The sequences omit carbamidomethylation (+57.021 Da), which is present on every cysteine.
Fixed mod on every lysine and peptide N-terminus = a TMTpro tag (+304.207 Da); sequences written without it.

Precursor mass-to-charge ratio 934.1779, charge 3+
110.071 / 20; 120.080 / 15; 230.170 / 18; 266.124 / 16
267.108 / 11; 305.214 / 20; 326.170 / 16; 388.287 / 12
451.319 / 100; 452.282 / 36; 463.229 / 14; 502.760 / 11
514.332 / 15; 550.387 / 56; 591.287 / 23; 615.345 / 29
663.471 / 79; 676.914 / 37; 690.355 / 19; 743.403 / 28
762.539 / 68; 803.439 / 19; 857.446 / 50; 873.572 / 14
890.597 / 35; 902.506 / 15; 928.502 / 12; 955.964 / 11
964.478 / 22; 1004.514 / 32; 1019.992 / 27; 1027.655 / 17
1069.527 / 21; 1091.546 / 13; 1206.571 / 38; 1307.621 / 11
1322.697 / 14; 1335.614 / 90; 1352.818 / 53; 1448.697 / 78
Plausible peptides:
1. FYQNFSDEIPVEHQVLVK, 99%
Modified residues: only the fixed ones
Chemical formula: C118[13C]14H200N26[15N]4O36
Monoisotopic mass: 2799.5093 Da
Bond coverage: 15 of 17
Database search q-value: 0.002
Observed mass: 2799.512 Da
Residues the ladder does not order: P10-E12
Ions assigned:
immonium H	110.071
immonium F	120.080
internal-HQ	266.124
internal-EH	267.108
cleaved tag	305.214
internal-PVE	326.170
y(1)	451.319
b(1)	452.282
internal-PVEH	463.229
y(6)^2+	514.332
y(2)	550.387
internal-PVEHQ	591.287
b(2)	615.345
y(3)	663.471
y(9)^2+	676.914
internal-PVEHQV	690.355
b(3)	743.403
y(4)	762.539
b(4)	857.446
y(5)-NH3	873.572
y(5)	890.597
precursor-NH3^3+	928.502
b(13)^2+	955.964
b(5)	1004.514
b(14)^2+	1019.992
y(6)	1027.655
b(15)^2+	1069.527
b(6)	1091.546
b(7)	1206.571
a(8)	1307.621
b(8)	1335.614
y(9)	1352.818
b(9)	1448.697

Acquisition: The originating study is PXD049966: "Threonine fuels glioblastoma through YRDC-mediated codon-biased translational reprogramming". Species: Homo sapiens. The study asks how threonine and the tRNA t6A-modifying enzyme YRDC support elevated translation in glioblastoma stem cells. Proteomes of patient-derived glioblastoma stem cells grown in control or threonine-altered medium were compared using multiplexed TMTpro labelling. Sample details: strain: GSC456; material: glioblastoma stem cells; health: glioblastoma; fraction: 04. Digest: trypsin. The fragmentation method was HCD, and the measurements were made on Orbitrap Fusion Lumos.